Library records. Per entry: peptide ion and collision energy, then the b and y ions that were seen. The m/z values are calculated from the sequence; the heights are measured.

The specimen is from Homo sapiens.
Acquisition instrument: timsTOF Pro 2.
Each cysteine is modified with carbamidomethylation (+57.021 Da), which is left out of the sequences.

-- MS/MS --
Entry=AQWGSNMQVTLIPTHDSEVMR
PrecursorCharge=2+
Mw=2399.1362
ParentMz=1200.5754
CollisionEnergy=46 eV
ProductMz|norm. int.|Annotation
405.228|916|y3
534.270|725|y4
621.302|999|y5
736.329|404|y6
775.319|951|b7
903.378|416|b8
974.436|559|y8
1071.489|666|y9
1103.494|392|b10
1184.573|547|y10
1216.578|619|b11
1329.662|523|b12
1398.705|738|y12

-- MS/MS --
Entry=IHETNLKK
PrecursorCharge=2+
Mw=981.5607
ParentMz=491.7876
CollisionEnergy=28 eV
ProductMz|norm. int.|Annotation
251.150|168|b2
275.208|230|y2
380.193|204|b3
388.292|184|y3
481.241|213|b4
502.335|91|y4
595.283|184|b5
603.382|197|y5
708.367|398|b6
732.425|999|y6
836.462|336|b7
869.484|307|y7

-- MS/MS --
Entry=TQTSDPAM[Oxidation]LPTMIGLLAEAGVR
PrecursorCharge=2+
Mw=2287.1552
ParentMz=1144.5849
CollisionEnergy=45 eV
ProductMz|norm. int.|Annotation
531.289|762|y5
533.220|402|b5
602.326|288|y6
701.310|865|b7
715.410|453|y7
828.494|505|y8
848.345|299|b8
885.515|587|y9
961.430|999|b9
998.599|546|y10
1327.740|433|y13
1440.824|381|y14

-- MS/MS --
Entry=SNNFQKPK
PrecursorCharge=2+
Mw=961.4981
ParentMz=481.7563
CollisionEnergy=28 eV
ProductMz|norm. int.|Annotation
202.082|530|b2
244.166|770|y2
316.125|273|b3
372.261|344|y3
463.194|644|b4
500.319|502|y4
591.252|55|b5
647.388|999|y5
761.430|922|y6
816.400|240|b7
875.473|448|y7

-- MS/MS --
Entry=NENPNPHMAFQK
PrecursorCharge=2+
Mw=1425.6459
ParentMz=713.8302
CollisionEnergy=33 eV
ProductMz|norm. int.|Annotation
422.240|370|y3
493.277|838|y4
569.231|774|b5
624.317|983|y5
666.284|999|b6
761.376|354|y6
803.343|774|b7
858.429|999|y7
972.472|338|y8
1005.421|177|b9
1069.525|693|y9
1152.489|596|b10
1183.568|886|y10

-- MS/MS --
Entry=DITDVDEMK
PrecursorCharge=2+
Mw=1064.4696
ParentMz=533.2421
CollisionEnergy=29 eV
ProductMz|norm. int.|Annotation
229.118|124|b2
330.166|132|b3
445.193|133|b4
621.291|363|y5
736.318|999|y6
788.331|103|b7